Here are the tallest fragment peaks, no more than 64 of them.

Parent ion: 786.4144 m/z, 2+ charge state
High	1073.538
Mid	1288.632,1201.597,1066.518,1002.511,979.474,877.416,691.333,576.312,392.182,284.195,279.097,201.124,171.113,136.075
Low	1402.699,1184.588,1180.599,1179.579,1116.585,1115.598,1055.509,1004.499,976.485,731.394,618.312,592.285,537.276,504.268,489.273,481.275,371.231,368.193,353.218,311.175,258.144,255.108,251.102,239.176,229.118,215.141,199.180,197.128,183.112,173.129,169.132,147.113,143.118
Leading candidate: GLLSQPVWDSSLNR
Est. probability: 95%
Also possible: GLISQPVWDSSLNR (5%)
Leucine and isoleucine cannot be told apart here.
Modified residues: none
Molecular formula: C69H110N20O22
Precursor error: +2.5 ppm
Matched intensity: 75%
Backbone bonds with an ion: 9 of 13
Measured neutral mass: 1570.814 Da
Fragment annotation (first sequence): {"y4": 489.273, "y5": 576.312, "y6": 691.333, "y7": 877.416, "y8": 976.485, "y9": 1073.538, "y9++": 537.276, "y10": 1201.597, "y11": 1288.632, "b2": 171.113, "b3": 284.195, "b4": 371.231, "y10-NH3": 1184.588, "b4-H2O": 353.218, "b5-H2O": 481.275, "b9-NH3": 979.474, "b10-NH3": 1066.518, "a2": 143.118, "internal-PV-CO": 169.132, "internal-LS-CO": 173.129, "internal-LS-H2O": 183.112, "internal-PV": 197.128, "internal-LS": 201.124}

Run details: The study's record names Spodoptera frugiperda and Trichoplusia ni. Sample conditions: strain: High Five; material: cells; extract: tryptic peptides, high pH reversed-phase prefractionated; method: MaxQuant Andromeda peak list, HCD FTMS. Protease: trypsin. Note that fragments of known charge are reported as if singly charged.